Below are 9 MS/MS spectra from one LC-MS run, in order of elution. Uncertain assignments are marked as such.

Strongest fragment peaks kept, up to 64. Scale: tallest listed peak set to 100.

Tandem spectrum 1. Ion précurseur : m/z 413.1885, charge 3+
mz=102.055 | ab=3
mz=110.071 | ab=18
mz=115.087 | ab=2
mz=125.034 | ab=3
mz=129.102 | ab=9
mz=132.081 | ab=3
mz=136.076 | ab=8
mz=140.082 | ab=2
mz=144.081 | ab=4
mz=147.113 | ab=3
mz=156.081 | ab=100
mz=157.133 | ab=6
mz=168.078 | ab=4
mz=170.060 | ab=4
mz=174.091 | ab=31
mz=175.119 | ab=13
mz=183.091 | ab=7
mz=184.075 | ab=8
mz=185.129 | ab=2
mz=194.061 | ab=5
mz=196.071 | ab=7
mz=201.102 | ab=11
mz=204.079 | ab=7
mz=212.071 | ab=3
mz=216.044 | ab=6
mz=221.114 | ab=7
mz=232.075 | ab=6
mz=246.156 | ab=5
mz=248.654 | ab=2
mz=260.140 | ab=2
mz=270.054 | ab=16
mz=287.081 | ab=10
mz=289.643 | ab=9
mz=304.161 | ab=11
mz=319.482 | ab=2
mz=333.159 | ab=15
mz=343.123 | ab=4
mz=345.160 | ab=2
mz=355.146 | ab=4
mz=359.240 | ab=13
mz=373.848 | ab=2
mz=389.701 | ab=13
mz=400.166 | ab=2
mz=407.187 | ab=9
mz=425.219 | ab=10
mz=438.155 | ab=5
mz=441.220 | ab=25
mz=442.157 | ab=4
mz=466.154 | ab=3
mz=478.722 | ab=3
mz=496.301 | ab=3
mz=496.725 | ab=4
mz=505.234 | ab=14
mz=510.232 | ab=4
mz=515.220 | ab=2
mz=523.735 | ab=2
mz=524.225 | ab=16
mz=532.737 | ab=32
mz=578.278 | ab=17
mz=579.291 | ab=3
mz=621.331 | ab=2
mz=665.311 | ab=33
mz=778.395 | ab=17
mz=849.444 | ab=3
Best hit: (+42.01)-WC(+57.02)ALSHHER [very high]
Chemical formula: C53H76N18O15S; Matched intensity: 39%; Cleavages seen: 8 of 8; Taxon: Homo sapiens
What each peak is: 102.055 (imm(E)); 110.071 (imm(H)); 175.119 (y1); 201.102 (a1); 221.114 (y3^2); 289.643 (y4^2); 304.161 (y2); 333.159 (y5^2); 345.160 (int. C(+57.02)AL); 389.701 (y6^2); 407.187 (parent-H2O^3); 425.219 (y7^2); 441.220 (y3); 442.157 (b3-H2O); 496.725 (y8-NH3^2); 505.234 (y8^2); 578.278 (y4); 665.311 (y5); 778.395 (y6)

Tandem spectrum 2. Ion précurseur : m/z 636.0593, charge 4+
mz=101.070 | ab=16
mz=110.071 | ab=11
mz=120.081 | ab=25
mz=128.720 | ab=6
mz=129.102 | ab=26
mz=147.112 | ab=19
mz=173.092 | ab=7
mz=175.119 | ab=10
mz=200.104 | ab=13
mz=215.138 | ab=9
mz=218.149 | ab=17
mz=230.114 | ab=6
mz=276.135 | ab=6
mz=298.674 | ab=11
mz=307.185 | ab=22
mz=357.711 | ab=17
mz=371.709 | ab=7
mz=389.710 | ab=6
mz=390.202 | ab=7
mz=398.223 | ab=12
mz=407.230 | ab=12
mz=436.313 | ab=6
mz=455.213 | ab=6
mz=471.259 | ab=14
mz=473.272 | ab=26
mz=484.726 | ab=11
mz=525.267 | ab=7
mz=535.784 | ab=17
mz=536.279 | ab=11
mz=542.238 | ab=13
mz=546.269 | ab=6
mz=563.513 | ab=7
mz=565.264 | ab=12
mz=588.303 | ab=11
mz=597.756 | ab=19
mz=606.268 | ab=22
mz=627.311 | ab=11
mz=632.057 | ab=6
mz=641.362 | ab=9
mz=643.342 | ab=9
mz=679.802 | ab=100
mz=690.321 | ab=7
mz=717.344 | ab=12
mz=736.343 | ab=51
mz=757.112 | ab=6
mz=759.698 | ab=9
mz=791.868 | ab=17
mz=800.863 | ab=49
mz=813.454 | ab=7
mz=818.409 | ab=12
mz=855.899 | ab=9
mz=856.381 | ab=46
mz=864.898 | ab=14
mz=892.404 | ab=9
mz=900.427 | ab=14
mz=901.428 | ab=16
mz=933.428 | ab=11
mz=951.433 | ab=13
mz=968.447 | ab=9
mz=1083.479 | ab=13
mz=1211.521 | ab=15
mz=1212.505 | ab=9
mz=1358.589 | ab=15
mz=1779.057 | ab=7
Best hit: (+42.01)-KKDQVTAQEIFQDNHEDGPTAK [very high]
Chemical formula: C108H169N31O40; Matched intensity: 75%; Cleavages seen: 14 of 21; Taxon: Homo sapiens
What each peak is: 101.070 (imm(Q)); 110.071 (imm(H)); 120.081 (imm(F)); 129.102 (y1-H2O); 147.112 (y1); 173.092 (int. TA); 200.104 (int. AQ); 218.149 (y2); 276.135 (int. FQ); 371.709 (b6^2); 390.202 (int. EIF); 398.223 (b7-H2O^2); 407.230 (b7^2); 471.259 (b8^2); 473.272 (y5); 484.726 (y9^2); 525.267 (b13^3); 535.784 (b9^2); 542.238 (y10^2); 588.303 (y6); 597.756 (y11-NH3^2); 606.268 (y11^2); 641.362 (b5); 679.802 (y12^2); 690.321 (b17^3); 717.344 (y7); 736.343 (y13^2); 791.868 (y14-H2O^2); 800.863 (y14^2); 813.454 (b7); 855.899 (y15-H2O^2); 856.381 (y15-NH3^2); 864.898 (y15^2); 900.427 (y16^2); 951.433 (y9-NH3); 968.447 (y9); 1083.479 (y10); 1211.521 (y11); 1358.589 (y12)

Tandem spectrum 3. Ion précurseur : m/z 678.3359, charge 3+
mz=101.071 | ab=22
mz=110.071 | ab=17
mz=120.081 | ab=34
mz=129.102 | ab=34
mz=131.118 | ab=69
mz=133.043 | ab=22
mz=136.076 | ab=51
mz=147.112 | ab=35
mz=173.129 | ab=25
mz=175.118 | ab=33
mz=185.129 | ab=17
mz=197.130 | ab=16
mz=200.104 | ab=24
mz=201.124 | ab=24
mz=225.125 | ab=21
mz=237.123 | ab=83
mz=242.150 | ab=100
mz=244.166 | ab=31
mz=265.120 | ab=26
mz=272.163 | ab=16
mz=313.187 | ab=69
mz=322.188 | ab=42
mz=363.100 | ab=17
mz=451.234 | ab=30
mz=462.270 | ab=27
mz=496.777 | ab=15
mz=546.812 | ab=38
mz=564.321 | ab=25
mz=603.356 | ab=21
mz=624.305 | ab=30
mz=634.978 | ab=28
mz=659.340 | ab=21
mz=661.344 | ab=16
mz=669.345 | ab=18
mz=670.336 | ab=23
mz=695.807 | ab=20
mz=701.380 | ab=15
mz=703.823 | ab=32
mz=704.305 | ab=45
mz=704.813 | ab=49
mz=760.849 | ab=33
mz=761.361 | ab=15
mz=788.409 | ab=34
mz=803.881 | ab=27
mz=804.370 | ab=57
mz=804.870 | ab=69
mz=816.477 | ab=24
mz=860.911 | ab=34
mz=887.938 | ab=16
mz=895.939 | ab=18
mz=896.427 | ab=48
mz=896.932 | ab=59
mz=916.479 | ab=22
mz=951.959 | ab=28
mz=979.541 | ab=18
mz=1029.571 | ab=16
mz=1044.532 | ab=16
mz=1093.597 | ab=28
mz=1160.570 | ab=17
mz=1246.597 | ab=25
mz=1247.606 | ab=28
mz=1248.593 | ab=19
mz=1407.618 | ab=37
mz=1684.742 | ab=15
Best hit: IQALSLC(+57.02)SDQ(+0.98)QSHLEFR [low]; or IQALSLC(+57.02)SDQQSHLEFR picked at isotope +1 [very low]
Taxon: Homo sapiens
What each peak is (best match): 101.071 (imm(Q)); 110.071 (imm(H)); 120.081 (imm(F)); 133.043 (imm(C(cam))); 175.118 (y1); 225.125 (b2-NH3); 242.150 (b2); 272.163 (int. ALS); 313.187 (b3); 322.188 (y2); 363.100 (int. C(+57.02)SD); 451.234 (y3); 564.321 (y4); 695.807 (y11-NH3^2); 701.380 (y5); 704.305 (y11^2); 704.813 (y11^2+i); 760.849 (y12^2); 788.409 (y6); 804.370 (y13^2); 804.870 (y13^2+i); 860.911 (y14^2); 896.427 (y15^2); 896.932 (y15^2+i); 916.479 (y7); 951.959 (y16-NH3^2); 1407.618 (y11)

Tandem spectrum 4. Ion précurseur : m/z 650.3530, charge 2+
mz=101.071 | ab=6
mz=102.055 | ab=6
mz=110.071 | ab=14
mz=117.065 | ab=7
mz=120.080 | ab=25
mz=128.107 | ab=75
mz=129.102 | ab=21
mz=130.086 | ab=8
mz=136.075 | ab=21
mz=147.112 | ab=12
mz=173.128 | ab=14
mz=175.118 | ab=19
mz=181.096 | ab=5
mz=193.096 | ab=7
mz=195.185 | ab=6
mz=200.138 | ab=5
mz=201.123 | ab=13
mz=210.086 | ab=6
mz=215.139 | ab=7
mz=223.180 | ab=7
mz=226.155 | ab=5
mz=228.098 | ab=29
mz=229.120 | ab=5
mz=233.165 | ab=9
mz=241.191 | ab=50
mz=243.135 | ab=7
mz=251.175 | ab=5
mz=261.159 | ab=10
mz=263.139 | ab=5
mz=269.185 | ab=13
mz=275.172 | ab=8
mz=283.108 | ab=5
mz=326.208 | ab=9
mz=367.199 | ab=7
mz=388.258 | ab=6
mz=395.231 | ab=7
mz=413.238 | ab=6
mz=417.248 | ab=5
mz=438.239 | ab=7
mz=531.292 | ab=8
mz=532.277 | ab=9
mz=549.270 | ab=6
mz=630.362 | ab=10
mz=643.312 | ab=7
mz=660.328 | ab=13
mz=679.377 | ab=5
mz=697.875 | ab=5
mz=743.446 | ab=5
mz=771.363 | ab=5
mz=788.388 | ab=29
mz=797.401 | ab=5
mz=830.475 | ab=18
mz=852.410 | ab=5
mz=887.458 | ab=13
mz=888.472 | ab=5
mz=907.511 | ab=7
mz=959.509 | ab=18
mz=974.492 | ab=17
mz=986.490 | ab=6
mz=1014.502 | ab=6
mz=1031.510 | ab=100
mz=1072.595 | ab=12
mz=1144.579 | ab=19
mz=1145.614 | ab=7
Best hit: (+42.01)-LLGSVQQDLER [high]
Chemical formula: C55H94N16O20; Matched intensity: 54%; Cleavages seen: 9 of 10; Taxon: Homo sapiens
What each peak is: 101.071 (imm(Q)); 102.055 (imm(E)); 128.107 (a1); 175.118 (y1); 201.123 (int. DL-CO); 215.139 (int. LE-CO); 229.120 (int. DL); 241.191 (a2); 243.135 (int. LE); 251.175 (b2-H2O); 269.185 (b2); 326.208 (b3); 395.231 (b4-H2O); 413.238 (b4); 417.248 (y3); 532.277 (y4); 643.312 (y5-NH3); 660.328 (y5); 771.363 (y6-NH3); 788.388 (y6); 887.458 (y7); 974.492 (y8); 1031.510 (y9); 1144.579 (y10)

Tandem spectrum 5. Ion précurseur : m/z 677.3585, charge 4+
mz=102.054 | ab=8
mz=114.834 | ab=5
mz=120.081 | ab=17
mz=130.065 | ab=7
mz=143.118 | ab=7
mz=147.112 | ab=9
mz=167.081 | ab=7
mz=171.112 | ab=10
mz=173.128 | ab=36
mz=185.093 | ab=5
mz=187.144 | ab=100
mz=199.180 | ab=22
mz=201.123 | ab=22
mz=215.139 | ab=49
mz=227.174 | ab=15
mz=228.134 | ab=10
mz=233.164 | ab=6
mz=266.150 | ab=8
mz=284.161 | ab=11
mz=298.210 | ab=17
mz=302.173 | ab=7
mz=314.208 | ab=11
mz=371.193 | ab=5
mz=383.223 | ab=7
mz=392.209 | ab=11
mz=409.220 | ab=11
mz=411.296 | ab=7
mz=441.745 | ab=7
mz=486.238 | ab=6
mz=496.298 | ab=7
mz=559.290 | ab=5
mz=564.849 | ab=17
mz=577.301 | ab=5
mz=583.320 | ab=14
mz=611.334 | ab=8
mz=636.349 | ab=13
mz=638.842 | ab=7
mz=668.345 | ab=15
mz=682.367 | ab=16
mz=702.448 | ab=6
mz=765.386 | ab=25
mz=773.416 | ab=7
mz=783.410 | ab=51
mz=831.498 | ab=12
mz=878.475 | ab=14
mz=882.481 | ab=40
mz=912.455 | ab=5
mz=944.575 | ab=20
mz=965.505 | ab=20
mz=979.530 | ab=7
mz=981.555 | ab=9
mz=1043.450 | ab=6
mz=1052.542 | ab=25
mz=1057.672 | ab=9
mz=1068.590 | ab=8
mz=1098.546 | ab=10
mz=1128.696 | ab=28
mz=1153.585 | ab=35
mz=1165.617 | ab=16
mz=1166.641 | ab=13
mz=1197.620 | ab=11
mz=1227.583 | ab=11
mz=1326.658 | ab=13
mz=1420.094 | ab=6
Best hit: TLVALFTDHQWVEPSVVTADLHAR picked at isotope +1 [high]
Chemical formula: C123H189N33O36; Matched intensity: 58%; Cleavages seen: 10 of 23; Taxon: Homo sapiens
What each peak is: 102.054 (imm(E)); 120.081 (imm(F)); 143.118 (int. VA-CO); 167.081 (int. PS-H2O); 171.112 (int. VA); 173.128 (int. VT-CO); 185.093 (int. PS); 187.144 (a2); 201.123 (int. VT); 215.139 (b2); 266.150 (int. PSV-H2O); 284.161 (int. PSV); 314.208 (b3); 392.209 (y7^2); 441.745 (y8^2); 496.298 (y4); 583.320 (y11^2); 611.334 (y5); 638.842 (y12-H2O^2); 682.367 (y6); 765.386 (y7-H2O); 783.410 (y7); 882.481 (y8); 912.455 (b16^2); 981.555 (y9); 1068.590 (y10); 1153.585 (b21-NH3^2); 1165.617 (y11)

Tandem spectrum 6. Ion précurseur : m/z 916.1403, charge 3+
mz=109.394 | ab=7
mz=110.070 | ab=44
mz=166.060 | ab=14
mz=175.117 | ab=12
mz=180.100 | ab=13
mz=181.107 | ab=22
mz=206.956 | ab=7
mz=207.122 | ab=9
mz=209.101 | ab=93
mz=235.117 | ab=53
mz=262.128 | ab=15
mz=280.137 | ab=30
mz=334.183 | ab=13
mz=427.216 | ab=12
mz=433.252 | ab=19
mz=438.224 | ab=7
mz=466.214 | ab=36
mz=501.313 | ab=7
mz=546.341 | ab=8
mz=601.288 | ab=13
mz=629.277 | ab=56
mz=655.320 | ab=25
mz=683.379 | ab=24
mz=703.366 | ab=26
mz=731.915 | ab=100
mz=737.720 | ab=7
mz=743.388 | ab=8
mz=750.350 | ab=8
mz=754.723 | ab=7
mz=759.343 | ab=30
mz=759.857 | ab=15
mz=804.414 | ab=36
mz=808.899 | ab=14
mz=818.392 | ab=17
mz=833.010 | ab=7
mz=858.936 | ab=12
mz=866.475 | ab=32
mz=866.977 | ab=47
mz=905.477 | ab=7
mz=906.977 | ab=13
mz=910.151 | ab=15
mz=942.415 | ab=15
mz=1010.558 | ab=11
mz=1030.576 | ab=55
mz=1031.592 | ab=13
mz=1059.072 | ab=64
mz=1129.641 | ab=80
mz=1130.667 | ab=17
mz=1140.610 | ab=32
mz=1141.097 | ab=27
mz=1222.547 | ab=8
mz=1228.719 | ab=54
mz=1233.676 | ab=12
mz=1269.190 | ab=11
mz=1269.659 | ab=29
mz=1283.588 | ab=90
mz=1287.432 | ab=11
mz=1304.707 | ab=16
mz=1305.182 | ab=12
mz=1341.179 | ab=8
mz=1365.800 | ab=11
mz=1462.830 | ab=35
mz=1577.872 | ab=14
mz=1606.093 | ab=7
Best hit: HAAWYPSEILDPHVVLLTSDNVIR picked at isotope +1 [high]
Chemical formula: C126H193N33O36; Matched intensity: 76%; Cleavages seen: 17 of 23; Taxon: Homo sapiens
What each peak is: 110.070 (imm(H)); 175.117 (y1); 181.107 (a2); 207.122 (int. PH-CO); 209.101 (b2); 235.117 (int. PH); 262.128 (b3-H2O); 280.137 (b3); 334.183 (int. PHV); 427.216 (int. PSEI); 433.252 (int. PHVV); 438.224 (a4); 466.214 (b4); 501.313 (y4); 601.288 (a5); 629.277 (b5); 683.379 (y12^2); 703.366 (y6); 731.915 (y13^2); 750.350 (b13-H2O^2); 759.343 (b13^2); 804.414 (y7); 808.899 (b14^2); 910.151 (parent-NH3^3); 942.415 (b8); 1010.558 (y18^2); 1030.576 (y9); 1059.072 (y19^2); 1129.641 (y10); 1140.610 (y20^2); 1228.719 (y11); 1233.676 (y21^2); 1269.190 (y22^2); 1283.588 (b11); 1304.707 (y23^2); 1365.800 (y12); 1462.830 (y13); 1577.872 (y14)

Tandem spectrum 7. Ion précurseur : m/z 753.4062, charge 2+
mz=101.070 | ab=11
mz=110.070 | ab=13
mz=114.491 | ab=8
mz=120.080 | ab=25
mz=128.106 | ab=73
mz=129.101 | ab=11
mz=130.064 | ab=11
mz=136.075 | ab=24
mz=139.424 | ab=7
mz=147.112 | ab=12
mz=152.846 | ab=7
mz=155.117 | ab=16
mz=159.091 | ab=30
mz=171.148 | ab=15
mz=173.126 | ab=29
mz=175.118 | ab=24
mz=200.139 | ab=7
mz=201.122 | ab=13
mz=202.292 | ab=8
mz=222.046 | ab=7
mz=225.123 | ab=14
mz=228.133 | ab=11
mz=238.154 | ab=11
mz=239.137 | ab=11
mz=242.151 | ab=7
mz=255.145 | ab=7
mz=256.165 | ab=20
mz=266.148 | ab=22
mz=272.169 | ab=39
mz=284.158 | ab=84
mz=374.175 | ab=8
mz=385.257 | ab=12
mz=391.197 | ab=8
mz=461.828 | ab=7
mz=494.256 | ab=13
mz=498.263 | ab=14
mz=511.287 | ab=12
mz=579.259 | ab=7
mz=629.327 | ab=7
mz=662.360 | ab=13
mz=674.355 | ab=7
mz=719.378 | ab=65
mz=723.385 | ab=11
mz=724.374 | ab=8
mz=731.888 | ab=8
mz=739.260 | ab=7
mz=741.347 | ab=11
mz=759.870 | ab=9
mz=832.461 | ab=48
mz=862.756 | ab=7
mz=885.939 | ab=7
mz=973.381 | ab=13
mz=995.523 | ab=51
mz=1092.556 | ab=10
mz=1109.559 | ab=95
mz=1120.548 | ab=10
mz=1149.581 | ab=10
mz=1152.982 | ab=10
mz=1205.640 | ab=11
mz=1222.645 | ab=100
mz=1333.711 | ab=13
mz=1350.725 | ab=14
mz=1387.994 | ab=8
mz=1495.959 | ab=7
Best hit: (+42.01)-LQLNYLGNYIPR [very high]
Chemical formula: C70H108N18O19; Matched intensity: 65%; Cleavages seen: 10 of 11; Taxon: Homo sapiens
What each peak is: 101.070 (imm(Q)); 128.106 (a1); 136.075 (imm(Y)); 175.118 (y1); 200.139 (int. LN-CO); 228.133 (int. LN); 255.145 (y2-NH3); 256.165 (a2); 266.148 (b2-H2O); 272.169 (y2); 284.158 (b2); 385.257 (y3); 391.197 (int. LNY); 494.256 (b4-NH3); 498.263 (y8^2); 511.287 (b4); 662.360 (y5); 674.355 (b5); 719.378 (y6); 832.461 (y7); 995.523 (y8); 1092.556 (y9-NH3); 1109.559 (y9); 1205.640 (y10-NH3); 1222.645 (y10); 1350.725 (y11)

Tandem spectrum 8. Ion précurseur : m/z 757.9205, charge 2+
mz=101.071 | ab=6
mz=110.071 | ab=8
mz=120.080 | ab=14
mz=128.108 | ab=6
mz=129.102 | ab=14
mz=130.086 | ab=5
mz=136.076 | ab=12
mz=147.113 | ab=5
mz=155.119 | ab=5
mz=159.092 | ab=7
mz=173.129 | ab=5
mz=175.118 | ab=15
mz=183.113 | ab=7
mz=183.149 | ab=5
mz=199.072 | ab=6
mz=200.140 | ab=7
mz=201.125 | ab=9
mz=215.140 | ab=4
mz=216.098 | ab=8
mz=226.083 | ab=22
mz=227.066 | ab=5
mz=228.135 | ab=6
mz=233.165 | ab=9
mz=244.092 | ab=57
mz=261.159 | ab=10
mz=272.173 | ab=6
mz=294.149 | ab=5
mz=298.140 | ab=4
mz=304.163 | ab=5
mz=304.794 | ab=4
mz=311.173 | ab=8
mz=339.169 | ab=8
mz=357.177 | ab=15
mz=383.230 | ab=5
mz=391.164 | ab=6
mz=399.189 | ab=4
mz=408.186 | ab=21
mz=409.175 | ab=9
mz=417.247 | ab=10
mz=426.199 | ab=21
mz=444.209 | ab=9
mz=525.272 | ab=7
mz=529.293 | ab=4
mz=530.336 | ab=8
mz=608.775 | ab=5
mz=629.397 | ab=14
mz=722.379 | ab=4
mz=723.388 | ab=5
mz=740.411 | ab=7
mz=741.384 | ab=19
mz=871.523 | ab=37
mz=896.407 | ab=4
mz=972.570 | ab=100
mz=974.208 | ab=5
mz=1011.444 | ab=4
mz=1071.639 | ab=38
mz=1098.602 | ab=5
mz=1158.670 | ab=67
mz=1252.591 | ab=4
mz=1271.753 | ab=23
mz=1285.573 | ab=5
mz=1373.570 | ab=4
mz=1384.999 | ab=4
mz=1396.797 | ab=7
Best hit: ENLSVTLEVILER [very high]
Chemical formula: C66H115N17O23; Matched intensity: 64%; Cleavages seen: 9 of 12; Taxon: Homo sapiens
What each peak is: 173.129 (int. LS-CO); 175.118 (y1); 183.113 (int. LS-H2O); 200.140 (int. NL-CO); 201.125 (int. LS); 215.140 (int. TL); 216.098 (a2); 226.083 (b2-H2O); 227.066 (b2-NH3); 228.135 (int. NL); 244.092 (b2); 304.163 (y2); 339.169 (b3-H2O); 357.177 (b3); 417.247 (y3); 426.199 (b4-H2O); 444.209 (b4); 629.397 (y5); 871.523 (y7); 972.570 (y8); 1071.639 (y9); 1098.602 (b10); 1158.670 (y10); 1271.753 (y11)

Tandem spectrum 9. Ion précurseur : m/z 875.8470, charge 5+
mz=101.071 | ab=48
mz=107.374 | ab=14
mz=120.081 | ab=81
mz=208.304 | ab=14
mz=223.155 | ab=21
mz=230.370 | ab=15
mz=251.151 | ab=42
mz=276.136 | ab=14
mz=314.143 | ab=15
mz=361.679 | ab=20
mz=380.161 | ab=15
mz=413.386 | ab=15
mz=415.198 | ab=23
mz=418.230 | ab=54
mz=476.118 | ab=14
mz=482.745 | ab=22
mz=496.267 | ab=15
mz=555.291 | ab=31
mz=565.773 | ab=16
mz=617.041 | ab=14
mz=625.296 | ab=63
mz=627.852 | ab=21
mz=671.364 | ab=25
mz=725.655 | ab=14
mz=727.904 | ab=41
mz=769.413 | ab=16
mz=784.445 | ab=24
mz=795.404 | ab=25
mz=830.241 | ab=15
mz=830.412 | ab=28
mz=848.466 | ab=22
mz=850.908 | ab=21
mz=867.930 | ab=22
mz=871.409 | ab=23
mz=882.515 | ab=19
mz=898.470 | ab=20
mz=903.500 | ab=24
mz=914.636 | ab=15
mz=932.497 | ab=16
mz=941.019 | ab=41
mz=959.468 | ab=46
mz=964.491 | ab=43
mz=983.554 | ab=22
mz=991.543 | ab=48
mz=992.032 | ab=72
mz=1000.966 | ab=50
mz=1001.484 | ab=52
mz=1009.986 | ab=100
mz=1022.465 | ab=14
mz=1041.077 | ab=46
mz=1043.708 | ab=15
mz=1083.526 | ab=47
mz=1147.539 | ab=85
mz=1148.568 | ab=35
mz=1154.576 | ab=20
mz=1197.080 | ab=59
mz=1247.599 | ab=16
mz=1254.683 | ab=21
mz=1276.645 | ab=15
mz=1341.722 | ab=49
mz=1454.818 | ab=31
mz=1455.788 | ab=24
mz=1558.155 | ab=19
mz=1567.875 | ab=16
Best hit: HISGTEPLEITC(+57.02)IHAEETFQVTGQQIISAAETLTLHPSSK picked at isotope +1 [high]
Chemical formula: C190H305N51O65S; Matched intensity: 71%; Cleavages seen: 21 of 39; Taxon: Homo sapiens
What each peak is: 101.071 (imm(Q)); 120.081 (imm(F)); 223.155 (a2); 251.151 (b2); 276.136 (int. FQ); 361.679 (b7^2); 415.198 (int. TGQQ); 418.230 (y4); 482.745 (b9^2); 555.291 (y5); 625.296 (b6); 627.852 (y12^2); 671.364 (y13^2); 727.904 (y14^2); 769.413 (y7); 784.445 (y15^2); 830.412 (b15^2); 848.466 (y16^2); 882.515 (y8); 903.500 (y17-H2O^2); 932.497 (y18-NH3^2); 941.019 (y18^2); 959.468 (b17^2); 964.491 (b9); 983.554 (y9); 991.543 (y19^2); 1000.966 (b18-H2O^2); 1009.986 (b18^2); 1041.077 (y20^2); 1083.526 (b19^2); 1147.539 (b20^2); 1197.080 (b21^2); 1247.599 (b22^2); 1254.683 (y12); 1341.722 (y13); 1454.818 (y14); 1567.875 (y15)

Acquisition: Organism: Homo sapiens. Proteolytic enzyme: trypsin. The fragments were produced by HCD.